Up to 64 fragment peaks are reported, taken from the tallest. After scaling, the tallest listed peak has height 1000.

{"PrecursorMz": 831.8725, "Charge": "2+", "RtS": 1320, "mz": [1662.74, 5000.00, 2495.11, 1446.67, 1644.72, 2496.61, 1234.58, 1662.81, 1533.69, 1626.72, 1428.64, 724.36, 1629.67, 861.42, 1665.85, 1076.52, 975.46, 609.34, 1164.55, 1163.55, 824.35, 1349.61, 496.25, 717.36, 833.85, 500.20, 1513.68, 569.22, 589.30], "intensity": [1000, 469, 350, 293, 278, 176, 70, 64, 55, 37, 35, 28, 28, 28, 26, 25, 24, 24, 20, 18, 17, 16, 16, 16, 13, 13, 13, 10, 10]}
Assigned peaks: 496.25: y4, 500.20: b5, 569.22: b6-H2O, 609.34: y5, 724.36: y6, 861.42: y7, 975.46: y8, 1076.52: y9, 1163.55: y10, 1164.55: y10 M+1, 1234.58: y11, 1349.61: y12, 1428.64: y13-H2O, 1446.67: y13, 1533.69: y14, 1662.74: precursor
Top candidate: ESPDASTNHDLSYAR
ID confidence: 0.99
PTMs: none
Molecular formula: C68H103N21O28
Precursor error: +1.4 ppm
Bond coverage: 11 of 14
Precursor neutral mass: 1661.730 Da

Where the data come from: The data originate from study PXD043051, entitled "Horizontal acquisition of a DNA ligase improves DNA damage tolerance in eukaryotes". Sample source (organism): Adineta vaga. The protein sample was treated with trypsin for digestion. Instrument used: timsTOF Pro.